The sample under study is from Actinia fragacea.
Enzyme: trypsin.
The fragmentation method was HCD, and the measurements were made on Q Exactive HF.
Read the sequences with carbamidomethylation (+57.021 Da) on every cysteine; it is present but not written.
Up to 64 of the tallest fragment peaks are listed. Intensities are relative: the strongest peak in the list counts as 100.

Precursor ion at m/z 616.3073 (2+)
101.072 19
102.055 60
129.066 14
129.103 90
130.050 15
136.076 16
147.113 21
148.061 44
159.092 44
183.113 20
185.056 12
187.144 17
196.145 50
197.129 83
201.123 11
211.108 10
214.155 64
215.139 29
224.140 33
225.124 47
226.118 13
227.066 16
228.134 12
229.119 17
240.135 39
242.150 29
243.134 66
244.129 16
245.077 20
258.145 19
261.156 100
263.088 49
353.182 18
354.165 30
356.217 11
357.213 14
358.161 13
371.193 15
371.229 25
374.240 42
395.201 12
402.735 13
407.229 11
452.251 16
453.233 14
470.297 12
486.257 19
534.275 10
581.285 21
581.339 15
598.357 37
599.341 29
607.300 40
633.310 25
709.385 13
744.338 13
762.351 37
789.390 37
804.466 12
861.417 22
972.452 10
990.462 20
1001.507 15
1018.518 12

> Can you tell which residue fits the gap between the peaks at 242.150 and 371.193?
The spacing of 129.043 matches glutamate (E), whose residue mass is 129.043.

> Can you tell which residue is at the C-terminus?
E, that is, glutamate.

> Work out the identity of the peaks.
a1: 101.072
immonium E: 102.055
y1-18: 130.050
y1: 148.061
a2: 214.155
b2-18: 224.140
b2-17: 225.124
b2: 242.150
y2-18: 245.077
y2: 263.088
b3-18: 353.182
b3-17: 354.165
int VEK: 357.213
int EVE: 358.161
b3: 371.193
int EKI: 371.229
b4-18: 452.251
b4-17: 453.233
int VEKI: 470.297
int EVEK: 486.257
precursor-18^2: 607.300
y5: 633.310
b6-18: 709.385
y6-18: 744.338
y6: 762.351
y7: 861.417
y8-18: 972.452
y8: 990.462

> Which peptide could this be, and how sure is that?
QLEVEKIEDE - firm

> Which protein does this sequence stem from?
Uncharacterized protein LOC116303311 (LOC116303311, A0A6P8INS9, Actinia tenebrosa), residues 101 to 110 (not unique: other genes encoding it, 1).

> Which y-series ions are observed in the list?
y1, y2, y5, y6, y7 and y8.